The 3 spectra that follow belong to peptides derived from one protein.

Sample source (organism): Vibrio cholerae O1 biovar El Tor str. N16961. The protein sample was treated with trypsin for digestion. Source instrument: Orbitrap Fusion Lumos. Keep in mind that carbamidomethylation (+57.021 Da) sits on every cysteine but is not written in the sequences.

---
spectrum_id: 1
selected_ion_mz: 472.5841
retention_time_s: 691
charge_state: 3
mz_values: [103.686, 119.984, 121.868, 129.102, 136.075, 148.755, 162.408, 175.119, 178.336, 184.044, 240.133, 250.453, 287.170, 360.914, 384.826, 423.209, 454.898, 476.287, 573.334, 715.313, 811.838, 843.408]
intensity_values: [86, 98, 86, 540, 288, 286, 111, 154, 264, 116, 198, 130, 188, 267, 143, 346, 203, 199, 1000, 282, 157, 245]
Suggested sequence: REHYEKPTTVR (prob. 0.99)
What each peak is: y1 (175.119) | y5 (573.334) | y5++ (287.170) | b3 (423.209) | b5 (715.313) | b6 (843.408) | immonium Y (136.075)

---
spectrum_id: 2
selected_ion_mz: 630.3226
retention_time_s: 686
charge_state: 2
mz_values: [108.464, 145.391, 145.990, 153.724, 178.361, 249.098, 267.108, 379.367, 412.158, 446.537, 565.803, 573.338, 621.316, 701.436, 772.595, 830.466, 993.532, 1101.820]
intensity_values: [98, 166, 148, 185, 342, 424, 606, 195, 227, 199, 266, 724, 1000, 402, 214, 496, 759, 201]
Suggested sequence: EHYEKPTTVR (prob. 0.99)
What each peak is: y5 (573.338) | y6 (701.436) | y7 (830.466) | y8 (993.532) | y9++ (565.803) | b2 (267.108) | b2-H2O (249.098) | b3-H2O (412.158) | precursor-H2O++ (621.316)

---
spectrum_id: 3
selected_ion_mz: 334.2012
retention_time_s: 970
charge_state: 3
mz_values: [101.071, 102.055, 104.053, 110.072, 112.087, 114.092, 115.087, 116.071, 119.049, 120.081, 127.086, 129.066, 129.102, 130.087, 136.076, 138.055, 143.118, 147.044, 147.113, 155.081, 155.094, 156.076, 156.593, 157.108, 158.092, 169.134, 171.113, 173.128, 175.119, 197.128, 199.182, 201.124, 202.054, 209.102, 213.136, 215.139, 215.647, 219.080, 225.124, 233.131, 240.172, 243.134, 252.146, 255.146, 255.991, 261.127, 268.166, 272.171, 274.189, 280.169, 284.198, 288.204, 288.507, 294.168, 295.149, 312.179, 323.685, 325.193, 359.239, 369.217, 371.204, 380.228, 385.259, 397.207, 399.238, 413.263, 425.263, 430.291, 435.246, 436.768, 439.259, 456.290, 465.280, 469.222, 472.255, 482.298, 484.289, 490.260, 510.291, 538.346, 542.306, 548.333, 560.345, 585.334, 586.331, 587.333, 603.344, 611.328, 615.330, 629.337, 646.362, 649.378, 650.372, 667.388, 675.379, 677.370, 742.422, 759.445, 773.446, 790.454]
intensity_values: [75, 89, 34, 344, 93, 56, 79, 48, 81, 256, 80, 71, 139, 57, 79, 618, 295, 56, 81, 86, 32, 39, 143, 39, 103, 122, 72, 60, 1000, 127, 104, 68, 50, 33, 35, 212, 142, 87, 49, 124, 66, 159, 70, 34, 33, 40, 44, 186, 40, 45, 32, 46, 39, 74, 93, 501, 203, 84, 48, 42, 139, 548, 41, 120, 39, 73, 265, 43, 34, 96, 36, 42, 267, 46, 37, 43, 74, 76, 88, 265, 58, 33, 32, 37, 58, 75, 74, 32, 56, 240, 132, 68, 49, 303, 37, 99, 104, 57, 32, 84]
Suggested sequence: AGILSEVRR (prob. 0.99)
What each peak is: y1 (175.119) | y3 (430.291) | y3++ (215.647) | y4++ (280.169) | y5 (646.362) | y5++ (323.685) | y6 (759.445) | y6++ (380.228) | y7++ (436.768) | y8++ (465.280) | b2 (129.066) | y1-H2O (157.108) | y1-NH3 (158.092) | y3-NH3 (413.263) | y4-NH3 (542.306) | y5-NH3 (629.337) | y6-NH3 (742.422) | a2 (101.071) | int(GIL) (284.198) | int(SEVR) (472.255) | immonium E (102.055) | immonium R-NH3 (112.087)

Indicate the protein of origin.
Small ribosomal subunit protein bS21 (rpsU, P66532).

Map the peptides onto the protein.
AGILSEVRR (26-34), REHYEKPTTVR (35-45), EHYEKPTTVR (36-45).

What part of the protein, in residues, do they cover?
20 of the 71 residues, or 28%.